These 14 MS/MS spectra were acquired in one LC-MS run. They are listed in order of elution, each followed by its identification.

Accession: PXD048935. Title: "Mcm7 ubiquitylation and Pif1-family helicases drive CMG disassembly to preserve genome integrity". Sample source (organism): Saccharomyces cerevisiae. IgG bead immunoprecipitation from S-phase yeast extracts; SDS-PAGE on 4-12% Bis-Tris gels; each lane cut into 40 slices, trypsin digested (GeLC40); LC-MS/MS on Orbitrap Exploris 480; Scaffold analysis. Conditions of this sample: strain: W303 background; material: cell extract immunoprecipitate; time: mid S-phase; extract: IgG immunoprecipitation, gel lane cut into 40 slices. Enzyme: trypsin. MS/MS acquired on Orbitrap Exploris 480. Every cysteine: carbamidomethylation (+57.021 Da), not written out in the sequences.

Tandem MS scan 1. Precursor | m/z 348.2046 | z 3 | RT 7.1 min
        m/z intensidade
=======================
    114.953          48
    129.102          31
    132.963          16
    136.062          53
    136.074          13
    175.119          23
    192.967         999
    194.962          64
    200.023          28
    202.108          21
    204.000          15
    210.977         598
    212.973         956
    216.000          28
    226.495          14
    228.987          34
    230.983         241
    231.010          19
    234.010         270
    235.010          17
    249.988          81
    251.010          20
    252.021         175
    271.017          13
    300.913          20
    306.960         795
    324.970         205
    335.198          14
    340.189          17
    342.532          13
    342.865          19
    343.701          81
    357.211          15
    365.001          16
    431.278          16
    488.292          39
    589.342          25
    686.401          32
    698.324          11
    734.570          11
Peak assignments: 175.119 y(1) +R, 431.278 y(3) +QK, 488.292 y(4) +G, 589.342 y(5) +T, 686.401 y(6) +P, 343.701 y(6)++, 357.211 b(3) +KLD, 340.189 b(3)-NH3, 342.532 p-NH3+++
Match: KLDPTGQKR
Estimated confidence: 90%
Mods: none | Chemical formula: C44H79N15O14 | Precursor error: -1.1 ppm | Protein: ATP-dependent RNA helicase DRS1 (DRS1, P32892) | Protein's organism: Saccharomyces cerevisiae

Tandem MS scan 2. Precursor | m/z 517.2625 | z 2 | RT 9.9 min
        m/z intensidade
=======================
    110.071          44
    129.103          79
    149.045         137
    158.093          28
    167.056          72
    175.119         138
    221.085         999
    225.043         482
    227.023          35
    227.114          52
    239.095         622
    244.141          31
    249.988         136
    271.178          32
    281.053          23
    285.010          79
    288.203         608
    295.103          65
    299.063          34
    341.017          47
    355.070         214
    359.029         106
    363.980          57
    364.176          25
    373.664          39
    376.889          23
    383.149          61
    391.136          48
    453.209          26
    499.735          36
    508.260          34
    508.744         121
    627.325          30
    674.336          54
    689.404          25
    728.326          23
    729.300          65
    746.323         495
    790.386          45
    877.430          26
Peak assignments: 175.119 y(1) +R, 288.203 y(2) +L, 627.325 y(5) +HSD, 790.386 y(6) +Y, 244.141 b(2) +SR, 746.323 b(6), 373.664 b(6)++, 158.093 y(1)-NH3, 271.178 y(2)-NH3, 227.114 b(2)-NH3, 729.300 b(6)-NH3, 508.260 p-H2O++, 453.209 HSDL internal, 110.071 H immonium
Match: SRYHSDLR
Estimated confidence: 98%
Mods: none | Chemical formula: C43H68N16O14 | Precursor error: +0.3 ppm | Protein: DNA replication licensing factor MCM4 (MCM4, P30665) | Protein's organism: Saccharomyces cerevisiae

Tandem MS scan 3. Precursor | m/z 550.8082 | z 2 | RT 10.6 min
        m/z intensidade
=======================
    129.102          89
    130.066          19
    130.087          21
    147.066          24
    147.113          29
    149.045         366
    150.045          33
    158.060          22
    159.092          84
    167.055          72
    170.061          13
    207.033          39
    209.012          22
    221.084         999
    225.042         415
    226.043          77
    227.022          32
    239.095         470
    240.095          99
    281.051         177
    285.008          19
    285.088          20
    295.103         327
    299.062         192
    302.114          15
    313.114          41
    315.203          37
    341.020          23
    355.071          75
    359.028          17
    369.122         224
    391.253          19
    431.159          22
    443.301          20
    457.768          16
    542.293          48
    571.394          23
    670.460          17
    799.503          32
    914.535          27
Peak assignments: 147.113 y(1) +K, 315.203 y(3) +PA, 443.301 y(4) +K, 571.394 y(5) +K, 670.460 y(6) +V, 799.503 y(7) +E, 914.535 y(8) +D, 457.768 y(8)++, 302.114 b(2) +WD, 431.159 b(3) +E, 129.102 y(1)-H2O, 130.087 y(1)-NH3, 391.253 y(7)-H2O++, 542.293 p-NH3++, 159.092 W immonium
Match: WDEVKKPAK
Estimated confidence: 90%
Mods: none | Chemical formula: C51H81N13O14 | Precursor error: -0.7 ppm | Protein: RNA polymerase II degradation factor 1 (DEF1, P35732) | Protein's organism: Saccharomyces cerevisiae

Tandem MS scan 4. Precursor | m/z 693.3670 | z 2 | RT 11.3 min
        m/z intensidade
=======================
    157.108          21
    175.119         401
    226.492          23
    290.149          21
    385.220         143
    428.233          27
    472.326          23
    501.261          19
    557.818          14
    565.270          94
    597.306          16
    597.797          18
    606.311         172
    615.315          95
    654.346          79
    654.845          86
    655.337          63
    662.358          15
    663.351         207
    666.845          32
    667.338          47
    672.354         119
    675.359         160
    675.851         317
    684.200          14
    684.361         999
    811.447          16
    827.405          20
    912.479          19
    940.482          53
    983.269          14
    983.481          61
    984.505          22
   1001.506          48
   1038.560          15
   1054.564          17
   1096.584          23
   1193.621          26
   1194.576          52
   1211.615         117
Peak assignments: 175.119 y(1) +R, 290.149 y(2) +D, 1001.506 y(8), 501.261 y(8)++, 615.315 y(10)++ +ID, 385.220 b(3) +RID, 811.447 b(7), 940.482 b(8) +E, 1096.584 b(9) +R, 1211.615 b(10) +D, 606.311 b(10)++, 157.108 y(1)-H2O, 428.233 y(3)-H2O, 912.479 y(7)-H2O, 1193.621 b(10)-H2O, 1194.576 b(10)-NH3, 597.306 b(10)-H2O++, 597.797 b(10)-NH3++, 684.361 p-H2O++
Match: RIDAQLNERDR
Estimated confidence: 99%
Mods: none | Chemical formula: C55H96N22O20 | Precursor error: +1.7 ppm | Protein: DNA replication licensing factor MCM2 (MCM2, P29469) | Protein's organism: Saccharomyces cerevisiae

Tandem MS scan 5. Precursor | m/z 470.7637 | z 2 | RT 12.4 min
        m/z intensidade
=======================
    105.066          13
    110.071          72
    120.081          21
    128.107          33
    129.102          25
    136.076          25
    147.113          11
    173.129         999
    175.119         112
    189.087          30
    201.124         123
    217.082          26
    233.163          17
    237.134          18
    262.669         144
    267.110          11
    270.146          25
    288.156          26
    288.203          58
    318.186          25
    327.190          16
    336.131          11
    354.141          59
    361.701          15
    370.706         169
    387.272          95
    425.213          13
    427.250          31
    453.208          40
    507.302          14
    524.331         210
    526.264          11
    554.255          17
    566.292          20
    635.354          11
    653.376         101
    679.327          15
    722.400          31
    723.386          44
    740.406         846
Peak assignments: 175.119 y(1) +R, 288.203 y(2) +L, 387.272 y(3) +V, 524.331 y(4) +H, 262.669 y(4)++, 653.376 y(5) +E, 327.190 y(5)++, 740.406 y(6) +S, 370.706 y(6)++, 427.250 y(7)++ +I, 201.124 b(2) +SI, 288.156 b(3) +S, 554.255 b(5) +EH, 507.302 y(4)-NH3, 318.186 y(5)-H2O++, 722.400 y(6)-H2O, 723.386 y(6)-NH3, 361.701 y(6)-H2O++, 270.146 b(3)-H2O, 173.129 a(2), 526.264 a(5), 189.087 SE-CO internal, 217.082 SE internal, 237.134 HV internal, 267.110 EH internal, 336.131 SEH-H2O internal, 354.141 SEH internal, 453.208 SEHV internal, 110.071 H immonium
Match: SISEHVLR
Estimated confidence: 99%
Mods: none | Chemical formula: C40H69N13O13 | Precursor error: -1.0 ppm | Protein: DNA replication licensing factor MCM3 (MCM3, P24279) | Protein's organism: Saccharomyces cerevisiae

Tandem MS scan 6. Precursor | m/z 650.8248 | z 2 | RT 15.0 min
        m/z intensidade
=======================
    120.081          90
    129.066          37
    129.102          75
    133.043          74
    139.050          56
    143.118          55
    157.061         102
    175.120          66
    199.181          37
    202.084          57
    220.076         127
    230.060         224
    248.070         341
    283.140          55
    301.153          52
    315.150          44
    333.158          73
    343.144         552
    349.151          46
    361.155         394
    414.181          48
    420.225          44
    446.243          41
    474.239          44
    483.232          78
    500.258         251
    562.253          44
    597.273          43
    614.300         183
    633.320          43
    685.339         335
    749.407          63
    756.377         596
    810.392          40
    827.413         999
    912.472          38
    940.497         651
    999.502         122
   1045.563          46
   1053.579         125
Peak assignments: 175.120 y(1) +R, 500.258 y(5), 614.300 y(6) +N, 685.339 y(7) +A, 756.377 y(8) +A, 827.413 y(9) +A, 940.497 y(10) +I, 1053.579 y(11) +I, 248.070 b(2) +CS, 361.155 b(3) +I, 474.239 b(4) +I, 483.232 y(5)-NH3, 597.273 y(6)-NH3, 810.392 y(9)-NH3, 230.060 b(2)-H2O, 343.144 b(3)-H2O, 133.043 a(1), 220.076 a(2), 333.158 a(3), 446.243 a(4), 283.140 ANP internal
Match: CSIIAAANPNGGR
Estimated confidence: 99%
Mods: only the fixed ones | Chemical formula: C52H89N19O18S | Precursor error: -0.2 ppm | Protein: DNA replication licensing factor MCM2 (MCM2, P29469) | Protein's organism: Saccharomyces cerevisiae

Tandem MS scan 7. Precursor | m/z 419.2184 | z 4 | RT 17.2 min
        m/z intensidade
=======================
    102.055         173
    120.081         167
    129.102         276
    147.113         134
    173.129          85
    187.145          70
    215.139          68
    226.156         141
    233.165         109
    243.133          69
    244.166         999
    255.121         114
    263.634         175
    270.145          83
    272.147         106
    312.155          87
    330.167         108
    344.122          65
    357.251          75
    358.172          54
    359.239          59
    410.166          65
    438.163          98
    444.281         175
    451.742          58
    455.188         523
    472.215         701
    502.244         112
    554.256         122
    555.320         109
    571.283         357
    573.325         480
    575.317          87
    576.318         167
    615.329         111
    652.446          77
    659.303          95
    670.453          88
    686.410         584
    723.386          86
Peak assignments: 147.113 y(1) +K, 502.244 y(4) +AM[Oxidation]H, 615.329 y(5) +L, 451.742 y(8)++ +SSL, 659.303 b(6), 129.102 y(1)-H2O, 270.145 b(3)-NH3, 102.055 E immonium
Match: KTGENEISSLLAM[Oxidation]HK
Estimated confidence: 90%
Mods: oxidation on M13 | Chemical formula: C70H120N20O25S | Precursor error: -0.6 ppm | Protein: Cell division control protein 53 (CDC53, Q12018) | Protein's organism: Saccharomyces cerevisiae

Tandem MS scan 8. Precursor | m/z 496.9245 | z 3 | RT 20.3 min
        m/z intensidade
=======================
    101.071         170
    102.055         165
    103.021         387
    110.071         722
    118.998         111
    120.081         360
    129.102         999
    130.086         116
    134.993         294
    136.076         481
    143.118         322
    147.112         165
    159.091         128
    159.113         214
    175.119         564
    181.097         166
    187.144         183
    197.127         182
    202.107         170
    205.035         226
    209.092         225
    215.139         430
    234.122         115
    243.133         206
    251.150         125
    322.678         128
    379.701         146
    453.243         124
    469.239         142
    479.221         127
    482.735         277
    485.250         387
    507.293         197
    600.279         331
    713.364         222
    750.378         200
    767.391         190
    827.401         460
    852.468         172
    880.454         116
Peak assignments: 175.119 y(1) +R, 485.250 y(3) +FY, 600.279 y(4) +D, 713.364 y(5) +I, 827.401 y(6) +N, 482.735 y(7)++ +H, 209.092 b(2)-NH3, 507.293 b(5)-H2O, 322.678 b(6)-H2O++, 379.701 b(7)-H2O++, 101.071 a(1), 251.150 LH internal, 110.071 H immonium, 120.081 F immonium, 136.076 Y immonium
Match: QPSVLHNIDFYR
Estimated confidence: 99%
Mods: none | Chemical formula: C68H101N19O19 | Precursor error: -0.3 ppm | Protein: DNA repair protein RAD16 (RAD16, P31244) | Protein's organism: Saccharomyces cerevisiae

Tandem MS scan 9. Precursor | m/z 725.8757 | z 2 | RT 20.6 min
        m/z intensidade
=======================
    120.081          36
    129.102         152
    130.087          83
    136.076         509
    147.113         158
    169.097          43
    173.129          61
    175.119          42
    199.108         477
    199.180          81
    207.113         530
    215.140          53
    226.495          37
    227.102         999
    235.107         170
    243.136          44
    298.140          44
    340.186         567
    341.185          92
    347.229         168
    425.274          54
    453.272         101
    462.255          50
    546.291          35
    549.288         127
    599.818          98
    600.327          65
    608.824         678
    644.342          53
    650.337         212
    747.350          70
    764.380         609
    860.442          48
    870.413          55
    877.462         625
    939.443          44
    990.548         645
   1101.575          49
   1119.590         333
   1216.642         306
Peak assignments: 147.113 y(1) +K, 347.229 y(3) +SL, 462.255 y(4) +D, 549.288 y(5) +S, 650.337 y(6) +T, 764.380 y(7) +N, 877.462 y(8) +L, 990.548 y(9) +L, 1119.590 y(10) +E, 1216.642 y(11) +P, 608.824 y(11)++, 644.342 y(12)++ +A, 235.107 b(2) +YA, 129.102 y(1)-H2O, 130.087 y(1)-NH3, 747.350 y(7)-NH3, 860.442 y(8)-NH3, 1101.575 y(10)-H2O, 599.818 y(11)-H2O++, 207.113 a(2), 169.097 AP internal, 199.108 PE-CO internal, 215.140 EL-CO internal, 227.102 PE internal, 243.136 EL internal, 298.140 APE internal, 340.186 PEL internal, 453.272 PELL internal, 136.076 Y immonium
Match: YAPELLNTSDSLK
Estimated confidence: 99%
Mods: none | Chemical formula: C64H103N15O23 | Precursor error: +1.2 ppm | Protein: DNA replication licensing factor MCM6 (MCM6, P53091) | Protein's organism: Saccharomyces cerevisiae

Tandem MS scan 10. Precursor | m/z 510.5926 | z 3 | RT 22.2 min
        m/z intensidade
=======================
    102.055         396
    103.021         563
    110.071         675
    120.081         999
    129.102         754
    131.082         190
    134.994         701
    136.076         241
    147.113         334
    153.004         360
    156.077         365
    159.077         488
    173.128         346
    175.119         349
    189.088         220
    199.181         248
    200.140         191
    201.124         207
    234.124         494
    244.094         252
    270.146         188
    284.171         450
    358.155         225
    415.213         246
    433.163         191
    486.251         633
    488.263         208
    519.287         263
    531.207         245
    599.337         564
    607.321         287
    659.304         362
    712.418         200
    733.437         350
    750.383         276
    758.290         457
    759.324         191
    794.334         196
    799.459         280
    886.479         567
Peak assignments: 147.113 y(1) +K, 284.171 y(2) +H, 415.213 y(3) +M, 486.251 y(4) +A, 599.337 y(5) +L, 712.418 y(6) +L, 799.459 y(7) +S, 886.479 y(8) +S, 159.077 b(2) +TG, 531.207 b(5) +ENE, 129.102 y(1)-H2O, 131.082 a(2), 102.055 E immonium, 110.071 H immonium
Match: TGENEISSLLAMHK
Estimated confidence: 99%
Mods: none | Chemical formula: C64H108N18O23S | Precursor error: +0.3 ppm | Protein: Cell division control protein 53 (CDC53, Q12018) | Protein's organism: Saccharomyces cerevisiae

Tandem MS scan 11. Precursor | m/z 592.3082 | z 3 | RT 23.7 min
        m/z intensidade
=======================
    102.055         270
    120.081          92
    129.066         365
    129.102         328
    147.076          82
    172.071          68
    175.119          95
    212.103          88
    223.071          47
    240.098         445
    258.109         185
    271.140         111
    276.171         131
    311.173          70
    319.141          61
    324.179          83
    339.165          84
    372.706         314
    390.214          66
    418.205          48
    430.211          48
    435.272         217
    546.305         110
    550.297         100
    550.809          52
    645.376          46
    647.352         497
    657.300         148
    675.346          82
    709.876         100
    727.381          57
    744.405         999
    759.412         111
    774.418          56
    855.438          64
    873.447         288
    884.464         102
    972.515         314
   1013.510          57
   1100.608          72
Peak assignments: 175.119 y(1) +R, 435.272 y(3) +LF, 550.297 y(4) +D, 647.352 y(5) +P, 324.179 y(5)++, 744.405 y(6) +P, 372.706 y(6)++, 873.447 y(7) +E, 972.515 y(8) +V, 1100.608 y(9) +K, 550.809 y(9)++, 709.876 y(12)++ +GNF, 759.412 y(13)++ +V, 258.109 b(2) +EQ, 855.438 y(7)-H2O, 240.098 b(2)-H2O, 339.165 b(3)-H2O, 657.300 b(6)-H2O, 884.464 b(8)-H2O, 1013.510 b(9)-H2O, 102.055 a(1), 172.071 GN internal, 271.140 VGN internal, 276.171 FK internal, 319.141 GNF internal, 390.214 NFK internal, 120.081 F immonium
Match: EQVGNFKVEPPDLFR
Estimated confidence: 99%
Mods: none | Chemical formula: C81H123N21O24 | Precursor error: -1.2 ppm | Protein: DNA topoisomerase 1 (TOP1, P04786) | Protein's organism: Saccharomyces cerevisiae

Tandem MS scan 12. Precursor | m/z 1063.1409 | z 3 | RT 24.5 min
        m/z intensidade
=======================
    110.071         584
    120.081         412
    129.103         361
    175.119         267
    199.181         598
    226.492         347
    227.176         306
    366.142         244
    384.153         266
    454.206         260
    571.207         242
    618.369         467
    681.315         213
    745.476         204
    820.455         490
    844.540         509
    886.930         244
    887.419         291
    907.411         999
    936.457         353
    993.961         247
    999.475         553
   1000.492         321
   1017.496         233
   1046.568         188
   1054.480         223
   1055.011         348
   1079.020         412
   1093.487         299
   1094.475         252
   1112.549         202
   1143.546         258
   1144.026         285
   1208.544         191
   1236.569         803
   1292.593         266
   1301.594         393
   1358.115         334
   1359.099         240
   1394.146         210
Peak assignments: 886.930 y(13)++, 936.457 y(14)++ +V, 993.961 y(15)++ +D, 1079.020 y(17)++ +GL, 1143.546 y(18)++ +E, 1236.569 y(20)++ +GE, 1358.115 y(22)++ +NE, 129.103 y(1)-H2O, 1292.593 y(21)-NH3++, 384.153 b(4)-H2O, 120.081 F immonium
Match: EGNTANEGEEGLDVFSWTEEEEREFRK
Estimated confidence: 90%
Mods: none | Chemical formula: C135H199N37O53 | Precursor error: -0.2 ppm | Protein: DNA replication licensing factor MCM2 (MCM2, P29469) | Protein's organism: Saccharomyces cerevisiae

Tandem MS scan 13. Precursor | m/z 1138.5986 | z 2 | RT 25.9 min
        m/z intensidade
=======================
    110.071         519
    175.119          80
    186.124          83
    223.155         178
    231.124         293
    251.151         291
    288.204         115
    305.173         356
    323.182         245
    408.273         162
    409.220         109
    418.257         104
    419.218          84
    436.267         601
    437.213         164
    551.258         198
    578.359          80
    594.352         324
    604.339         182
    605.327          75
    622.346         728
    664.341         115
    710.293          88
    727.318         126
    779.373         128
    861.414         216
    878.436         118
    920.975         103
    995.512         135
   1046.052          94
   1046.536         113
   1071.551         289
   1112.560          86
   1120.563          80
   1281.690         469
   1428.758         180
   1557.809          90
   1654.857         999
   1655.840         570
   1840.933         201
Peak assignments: 175.119 y(1) +R, 288.204 y(2) +I, 861.414 y(7), 1071.551 y(9) +PL, 1281.690 y(11) +PL, 1428.758 y(12) +F, 1557.809 y(13) +E, 1654.857 y(14) +P, 1840.933 y(15) +W, 920.975 y(15)++, 186.124 b(2) +GK, 323.182 b(3) +H, 436.267 b(4) +I, 622.346 b(5) +W, 995.512 b(8) +PEF, 305.173 b(3)-H2O, 418.257 b(4)-H2O, 604.339 b(5)-H2O, 605.327 b(5)-NH3, 408.273 a(4), 594.352 a(5), 223.155 HI-CO internal, 251.151 HI internal, 110.071 H immonium
Match: GKHIWPEFPLPLPSEMEIR
Estimated confidence: 99%
Mods: none | Chemical formula: C107H162N26O27S | Precursor error: +0.1 ppm | Protein: DNA polymerase alpha-binding protein (CTF4, Q01454) | Protein's organism: Saccharomyces cerevisiae

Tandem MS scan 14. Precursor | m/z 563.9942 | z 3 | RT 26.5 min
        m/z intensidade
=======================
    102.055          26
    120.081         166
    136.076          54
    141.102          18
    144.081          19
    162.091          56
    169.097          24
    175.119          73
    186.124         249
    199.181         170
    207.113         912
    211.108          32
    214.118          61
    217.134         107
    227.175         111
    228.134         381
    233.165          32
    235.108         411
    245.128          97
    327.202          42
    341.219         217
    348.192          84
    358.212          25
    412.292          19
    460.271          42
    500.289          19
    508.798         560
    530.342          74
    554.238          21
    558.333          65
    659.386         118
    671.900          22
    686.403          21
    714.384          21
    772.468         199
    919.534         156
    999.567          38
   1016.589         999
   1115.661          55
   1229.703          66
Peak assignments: 175.119 y(1) +R, 530.342 y(4) +NLK, 659.386 y(5) +E, 772.468 y(6) +L, 919.534 y(7) +F, 460.271 y(7)++, 1016.589 y(8) +P, 508.798 y(8)++, 1115.661 y(9) +V, 558.333 y(9)++, 1229.703 y(10) +N, 671.900 y(11)++ +I, 235.108 b(2) +SF, 348.192 b(3) +I, 999.567 y(8)-NH3, 500.289 y(8)-NH3++, 207.113 a(2), 186.124 NV-CO internal, 199.181 II-CO internal, 214.118 NV internal, 217.134 PF-CO internal, 227.175 II internal, 228.134 IN internal, 245.128 PF internal, 327.202 INV internal, 341.219 IIN internal, 358.212 PFL internal, 714.384 PFLENL internal, 102.055 E immonium, 120.081 F immonium
Match: SFIINVPFLENLKR
Estimated confidence: 99%
Mods: none | Chemical formula: C80H128N20O20 | Precursor error: -0.4 ppm | Protein: Protein DIA2 (DIA2, Q08496) | Protein's organism: Saccharomyces cerevisiae